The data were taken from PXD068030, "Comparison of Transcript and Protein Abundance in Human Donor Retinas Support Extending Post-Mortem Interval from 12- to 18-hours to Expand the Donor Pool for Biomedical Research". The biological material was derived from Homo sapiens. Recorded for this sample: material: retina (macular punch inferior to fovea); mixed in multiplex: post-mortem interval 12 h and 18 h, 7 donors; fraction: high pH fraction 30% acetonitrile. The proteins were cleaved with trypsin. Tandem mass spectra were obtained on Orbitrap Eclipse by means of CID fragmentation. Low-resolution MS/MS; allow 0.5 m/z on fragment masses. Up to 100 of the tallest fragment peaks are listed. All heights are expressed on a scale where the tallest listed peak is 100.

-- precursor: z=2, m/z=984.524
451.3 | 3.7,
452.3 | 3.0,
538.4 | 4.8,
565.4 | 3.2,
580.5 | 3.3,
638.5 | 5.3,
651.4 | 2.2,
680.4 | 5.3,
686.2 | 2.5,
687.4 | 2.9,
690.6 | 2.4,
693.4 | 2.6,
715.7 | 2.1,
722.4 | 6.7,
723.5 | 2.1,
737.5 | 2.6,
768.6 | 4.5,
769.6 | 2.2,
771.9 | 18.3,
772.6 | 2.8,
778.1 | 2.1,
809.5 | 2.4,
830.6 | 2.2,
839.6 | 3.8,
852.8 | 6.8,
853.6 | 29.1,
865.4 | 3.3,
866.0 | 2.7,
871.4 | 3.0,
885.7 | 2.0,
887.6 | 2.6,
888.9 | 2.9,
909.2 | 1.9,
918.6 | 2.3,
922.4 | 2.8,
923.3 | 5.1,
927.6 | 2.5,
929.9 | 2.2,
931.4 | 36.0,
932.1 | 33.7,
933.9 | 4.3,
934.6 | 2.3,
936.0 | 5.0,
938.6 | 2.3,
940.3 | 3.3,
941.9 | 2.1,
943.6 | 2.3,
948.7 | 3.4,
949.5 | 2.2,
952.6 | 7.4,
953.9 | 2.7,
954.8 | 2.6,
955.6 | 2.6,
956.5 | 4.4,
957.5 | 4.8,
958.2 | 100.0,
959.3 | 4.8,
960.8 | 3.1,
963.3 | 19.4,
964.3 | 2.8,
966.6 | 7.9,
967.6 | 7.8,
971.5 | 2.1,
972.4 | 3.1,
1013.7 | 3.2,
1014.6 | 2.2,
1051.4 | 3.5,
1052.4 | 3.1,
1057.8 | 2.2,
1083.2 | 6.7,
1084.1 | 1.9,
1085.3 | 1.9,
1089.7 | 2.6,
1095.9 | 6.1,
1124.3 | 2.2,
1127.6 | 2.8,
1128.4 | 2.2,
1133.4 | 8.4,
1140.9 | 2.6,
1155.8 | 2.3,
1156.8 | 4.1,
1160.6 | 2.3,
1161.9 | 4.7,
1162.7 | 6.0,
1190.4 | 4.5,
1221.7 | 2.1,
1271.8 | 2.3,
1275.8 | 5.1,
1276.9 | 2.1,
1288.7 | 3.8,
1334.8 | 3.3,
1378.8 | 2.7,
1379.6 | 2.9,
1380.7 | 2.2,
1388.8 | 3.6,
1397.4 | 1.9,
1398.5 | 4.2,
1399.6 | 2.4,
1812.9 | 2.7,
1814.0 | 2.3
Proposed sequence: (tmtpro)-FIDQFGFNDEK(tmtpro)
Conf.: 90%
Alternatives: nothing close
Chemical formula: C79[13C]14H136N16[15N]4O26
Matched intensity: 6%
Protein match: Serine/threonine-protein phosphatase 6 regulatory subunit 3 (PPP6R3, Q5H9R7)
Protein positions: 558-568
Measured neutral mass: 1967.033 Da
Stretches of unproven order: F1-I2, N8-D9
Matched peaks: 451.3 y1, 565.4 b2, 580.5 y2, 680.4 b3, 809.5 y4, 955.6 b5, 956.5 y5, 1160.6 y7, 1288.7 y8, 1388.8 b9